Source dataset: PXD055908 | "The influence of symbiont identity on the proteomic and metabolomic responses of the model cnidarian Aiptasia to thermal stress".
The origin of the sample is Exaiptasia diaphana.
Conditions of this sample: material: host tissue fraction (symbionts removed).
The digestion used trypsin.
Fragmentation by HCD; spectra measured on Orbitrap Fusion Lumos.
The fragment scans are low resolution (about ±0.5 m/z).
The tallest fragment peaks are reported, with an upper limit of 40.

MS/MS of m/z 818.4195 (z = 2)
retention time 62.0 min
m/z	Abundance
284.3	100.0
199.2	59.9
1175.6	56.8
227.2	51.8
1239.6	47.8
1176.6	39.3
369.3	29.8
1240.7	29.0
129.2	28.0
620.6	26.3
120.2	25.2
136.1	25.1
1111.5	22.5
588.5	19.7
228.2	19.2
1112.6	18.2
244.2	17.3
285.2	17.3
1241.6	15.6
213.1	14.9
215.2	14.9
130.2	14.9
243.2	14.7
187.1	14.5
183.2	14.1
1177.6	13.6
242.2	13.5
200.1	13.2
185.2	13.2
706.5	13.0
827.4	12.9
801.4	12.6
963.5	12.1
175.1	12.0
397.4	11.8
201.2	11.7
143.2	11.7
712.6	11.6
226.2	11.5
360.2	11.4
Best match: LIGLPDSLDM[+15.9949]M[+15.9949]LTGK
Certainty: 90%
Molecular formula: C70H122N16O24S2; Calculated mass: 1634.8259 Da; Explained intensity: 46%; Backbone bonds with an ion: 5 of 14; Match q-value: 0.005; Protein: Trifunctional enzyme subunit alpha, mitochondrial (A0A913Y906); Protein positions: 194-208; Organism: Exaiptasia diaphana; Neutral mass: 1634.824 Da; Residues the ladder does not order: P5-L8, M10-K15
Assigned peaks: 129.2 [y1-H2O], 187.1 [y2-NH3], 199.2 [a2], 227.2 [b2], 284.3 [b3], 369.3 [a4], 397.4 [b4], 620.6 [y11 2+], 712.6 [y6], 827.4 [y7], 1239.6 [y11], 1240.7 [y11 isotope]